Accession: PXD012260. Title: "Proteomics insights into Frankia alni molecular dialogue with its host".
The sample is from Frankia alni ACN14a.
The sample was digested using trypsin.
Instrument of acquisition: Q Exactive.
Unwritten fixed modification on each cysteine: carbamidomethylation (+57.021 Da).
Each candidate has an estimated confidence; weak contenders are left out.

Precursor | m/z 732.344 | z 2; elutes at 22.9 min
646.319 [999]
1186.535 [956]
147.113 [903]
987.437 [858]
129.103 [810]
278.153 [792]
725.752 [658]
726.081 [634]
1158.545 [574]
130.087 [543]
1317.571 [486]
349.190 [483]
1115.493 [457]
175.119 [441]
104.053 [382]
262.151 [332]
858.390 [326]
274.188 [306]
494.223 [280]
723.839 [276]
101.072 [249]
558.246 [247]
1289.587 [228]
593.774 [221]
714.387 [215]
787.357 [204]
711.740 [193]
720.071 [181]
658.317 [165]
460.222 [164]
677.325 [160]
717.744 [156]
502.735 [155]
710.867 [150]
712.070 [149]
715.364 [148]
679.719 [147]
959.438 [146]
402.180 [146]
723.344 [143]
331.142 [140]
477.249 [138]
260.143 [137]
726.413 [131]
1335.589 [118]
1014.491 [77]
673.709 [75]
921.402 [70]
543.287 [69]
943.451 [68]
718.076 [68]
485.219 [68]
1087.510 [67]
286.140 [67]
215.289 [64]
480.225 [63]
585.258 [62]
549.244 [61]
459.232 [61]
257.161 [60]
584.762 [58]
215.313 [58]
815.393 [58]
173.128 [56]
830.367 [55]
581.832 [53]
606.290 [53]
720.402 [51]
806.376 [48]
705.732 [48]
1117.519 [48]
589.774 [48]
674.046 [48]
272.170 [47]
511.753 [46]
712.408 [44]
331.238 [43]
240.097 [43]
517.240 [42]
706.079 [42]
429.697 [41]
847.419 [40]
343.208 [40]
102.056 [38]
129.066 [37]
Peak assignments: y1 +K = 147.113, y2 +M = 278.153, y3 +A = 349.190, y4 +Q = 477.249, y5 +E = 606.290, y6 +A = 677.325, y7 +E = 806.376, y8 +D = 921.402, y10^2+ +TR = 589.774, y11^2+ +I = 646.319, b3 +GDI = 286.140, b5 +TR = 543.287, b6 +D = 658.317, b7 +E = 787.357, b8 +A = 858.390, b8^2+ = 429.697, b9 +E = 987.437, b9^2+ = 494.223, b10 +Q = 1115.493, b10^2+ = 558.246, b11 +A = 1186.535, b11^2+ = 593.774, b12 +M = 1317.571, y1-18 = 129.103, y1-17 = 130.087, y2-18 = 260.143, y4-17 = 460.222, b9-18^2+ = 485.219, b10-18^2+ = 549.244, b11-18^2+ = 584.762, b11-17^2+ = 585.258, a9 = 959.438, a11 = 1158.545, p-18^2+ = 723.344, p-17^2+ = 723.839, internal QAM = 331.142, immonium Q = 101.072, immonium E = 102.056, immonium M = 104.053
Sequence: GDITRDEAEQAMK - 99%
Mods: none
Theoretical neutral mass: 1462.6722 Da
Intensity explained: 67%
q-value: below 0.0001
Measured neutral mass: 1462.673 Da